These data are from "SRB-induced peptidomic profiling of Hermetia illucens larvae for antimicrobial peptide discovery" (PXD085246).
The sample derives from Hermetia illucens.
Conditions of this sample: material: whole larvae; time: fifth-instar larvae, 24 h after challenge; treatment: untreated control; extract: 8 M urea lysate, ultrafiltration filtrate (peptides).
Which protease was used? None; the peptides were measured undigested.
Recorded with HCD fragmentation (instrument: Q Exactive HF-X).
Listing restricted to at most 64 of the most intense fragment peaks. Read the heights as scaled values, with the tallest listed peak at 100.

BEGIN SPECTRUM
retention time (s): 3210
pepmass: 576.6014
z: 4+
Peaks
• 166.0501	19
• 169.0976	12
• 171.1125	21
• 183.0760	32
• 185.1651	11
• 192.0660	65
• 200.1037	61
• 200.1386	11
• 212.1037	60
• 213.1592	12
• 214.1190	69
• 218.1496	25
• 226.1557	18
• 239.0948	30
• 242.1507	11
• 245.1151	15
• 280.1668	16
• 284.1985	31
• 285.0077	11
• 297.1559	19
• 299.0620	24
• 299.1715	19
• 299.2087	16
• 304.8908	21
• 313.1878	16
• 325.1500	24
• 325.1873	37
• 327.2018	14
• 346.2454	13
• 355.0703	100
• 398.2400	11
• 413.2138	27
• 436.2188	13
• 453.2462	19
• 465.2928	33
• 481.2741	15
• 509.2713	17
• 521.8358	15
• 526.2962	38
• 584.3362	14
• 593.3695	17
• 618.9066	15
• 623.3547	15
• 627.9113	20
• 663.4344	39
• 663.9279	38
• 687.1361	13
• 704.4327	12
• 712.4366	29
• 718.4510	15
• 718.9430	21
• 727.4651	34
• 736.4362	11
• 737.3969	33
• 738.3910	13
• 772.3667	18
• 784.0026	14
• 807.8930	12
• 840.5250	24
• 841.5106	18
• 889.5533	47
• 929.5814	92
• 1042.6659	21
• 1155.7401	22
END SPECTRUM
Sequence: AQGGVLPNIQAVLLPKKTEKKA
Reliability: 99%
Alternatives: n/a
Molecular formula: C104H183N29O29; Calculated monoisotopic mass: 2302.3737 Da; Precursor error: +1.2 ppm; Cleavages seen: 14 of 21; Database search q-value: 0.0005; Taxon: Hermetia illucens; Precursor neutral mass: 2302.376 Da; Order taken from the database: A1-Q2, G3-V5, P15-K16, K17-E19, K21-A22
Interpreted peaks: 171.1125 [int(AV)], 183.0760 [b2-NH3], 185.1651 [int(VL-CO)], 200.1037 [b2], 200.1386 [y2-H2O], 212.1037 [int(PN)], 213.1592 [int(VL)], 214.1190 [int(GGV)], 218.1496 [y2], 226.1557 [int(PK)], 242.1507 [int(IQ)], 284.1985 [int(AVL)], 299.1715 [int(QAV)], 313.1878 [int(IQA)], 325.1873 [int(LPN)], 327.2018 [int(GGVL)], 346.2454 [y3], 413.2138 [b5], 453.2462 [int(PNIQ)], 465.2928 [y8 2+], 509.2713 [b6-NH3], 521.8358 [y9 2+], 526.2962 [b6], 593.3695 [y16 3+], 618.9066 [y11-H2O 2+], 623.3547 [b7], 627.9113 [y11 2+], 663.4344 [y12 2+], 704.4327 [y6], 712.4366 [int(PKKTEK)], 718.4510 [y13-H2O 2+], 718.9430 [y13-NH3 2+], 727.4651 [y13 2+], 737.3969 [b8], 784.0026 [y14 2+], 889.5533 [y16 2+], 929.5814 [y8], 1042.6659 [y9], 1155.7401 [y10]